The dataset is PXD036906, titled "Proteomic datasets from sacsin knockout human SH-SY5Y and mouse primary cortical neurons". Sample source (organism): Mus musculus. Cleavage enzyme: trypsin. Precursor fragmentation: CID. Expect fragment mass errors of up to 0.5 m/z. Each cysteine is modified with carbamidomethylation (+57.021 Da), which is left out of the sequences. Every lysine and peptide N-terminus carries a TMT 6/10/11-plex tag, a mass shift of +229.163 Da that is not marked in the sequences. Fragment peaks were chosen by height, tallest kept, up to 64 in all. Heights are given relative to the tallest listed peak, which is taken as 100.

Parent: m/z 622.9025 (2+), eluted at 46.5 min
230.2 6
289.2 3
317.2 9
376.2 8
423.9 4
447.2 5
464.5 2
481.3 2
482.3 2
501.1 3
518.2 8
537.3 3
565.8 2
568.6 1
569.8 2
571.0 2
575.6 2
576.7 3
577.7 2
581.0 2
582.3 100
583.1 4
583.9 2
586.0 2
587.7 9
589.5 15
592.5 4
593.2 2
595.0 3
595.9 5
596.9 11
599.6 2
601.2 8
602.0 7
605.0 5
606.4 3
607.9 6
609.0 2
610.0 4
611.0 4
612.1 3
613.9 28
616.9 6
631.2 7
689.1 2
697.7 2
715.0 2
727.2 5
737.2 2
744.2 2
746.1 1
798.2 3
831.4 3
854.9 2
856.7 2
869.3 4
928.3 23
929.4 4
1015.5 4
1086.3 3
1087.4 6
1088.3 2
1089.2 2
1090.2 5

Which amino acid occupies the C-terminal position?
Lysine, i.e. K.

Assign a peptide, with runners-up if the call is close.
SPSILAAK
Confidence: confident, 99%

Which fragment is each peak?
a1 289.2, b1 317.2, y1 376.2, y2 447.2, y3 518.2, precursor-H2O²⁺ 613.9, y4 631.2, y6 831.4, b7 869.3, y7 928.3, y7 iso1 929.4

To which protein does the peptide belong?
Zinc finger protein 385B (Znf385b, Q8BXJ8), residues 406 to 413 (not unique: other genes encoding it, 1).

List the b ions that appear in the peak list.
b1 and b7.

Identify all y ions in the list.
y1, y2, y3, y4, y6 and y7.

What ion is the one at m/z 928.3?
m/z 928.3 is identified as y7, representing the last 7 residues (PSILAAK), charge 1+.